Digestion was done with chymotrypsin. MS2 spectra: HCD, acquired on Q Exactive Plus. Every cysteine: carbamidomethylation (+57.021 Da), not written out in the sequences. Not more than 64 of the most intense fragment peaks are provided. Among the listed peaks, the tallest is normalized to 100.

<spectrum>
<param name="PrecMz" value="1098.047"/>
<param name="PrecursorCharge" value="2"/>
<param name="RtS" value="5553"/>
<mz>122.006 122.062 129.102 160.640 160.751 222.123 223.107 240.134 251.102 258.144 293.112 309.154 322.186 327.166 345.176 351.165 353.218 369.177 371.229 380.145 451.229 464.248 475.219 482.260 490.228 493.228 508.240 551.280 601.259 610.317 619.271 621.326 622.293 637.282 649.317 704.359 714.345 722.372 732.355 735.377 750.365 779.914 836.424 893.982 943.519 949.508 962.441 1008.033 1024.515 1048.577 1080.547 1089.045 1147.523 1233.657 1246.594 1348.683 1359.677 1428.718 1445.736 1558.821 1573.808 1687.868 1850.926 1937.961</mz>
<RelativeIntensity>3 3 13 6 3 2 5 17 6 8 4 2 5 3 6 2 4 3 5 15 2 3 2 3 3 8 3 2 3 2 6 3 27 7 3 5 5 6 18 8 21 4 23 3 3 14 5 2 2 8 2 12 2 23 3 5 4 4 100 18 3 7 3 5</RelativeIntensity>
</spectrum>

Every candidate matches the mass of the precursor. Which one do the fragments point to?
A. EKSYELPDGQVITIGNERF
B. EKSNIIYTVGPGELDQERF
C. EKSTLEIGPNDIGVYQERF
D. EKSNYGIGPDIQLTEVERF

Which one? A, EKSYELPDGQVITIGNERF.

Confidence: 0.99
Peaks accounted for:
m/z 1445.736: y13
m/z 622.293: y5
m/z 836.424: y7
m/z 1233.657: y11
m/z 750.365: b6
m/z 1558.821: y14
m/z 732.355: b6-H2O
m/z 240.134: b2-H2O
m/z 380.145: int. SYE
m/z 949.508: y8
m/z 1089.045: p-H2O++
m/z 258.144: b2
m/z 493.228: int. SYEL
m/z 735.377: y6
m/z 1048.577: y9
m/z 637.282: b5
m/z 1687.868: y15
m/z 619.271: b5-H2O
m/z 722.372: a6
m/z 345.176: b3
m/z 251.102: int. SY
m/z 962.441: b8
m/z 1937.961: y17
m/z 1348.683: y12
m/z 223.107: int. SY-CO
m/z 322.186: y2
m/z 1428.718: y13-NH3
m/z 1359.677: b12
m/z 293.112: int. YE
m/z 779.914: y14++
m/z 508.240: b4
m/z 1850.926: y16
m/z 490.228: b4-H2O
m/z 327.166: b3-H2O
m/z 1246.594: b11
m/z 1573.808: b14
m/z 451.229: y3
m/z 610.317: int. PDGQVI
m/z 1147.523: b10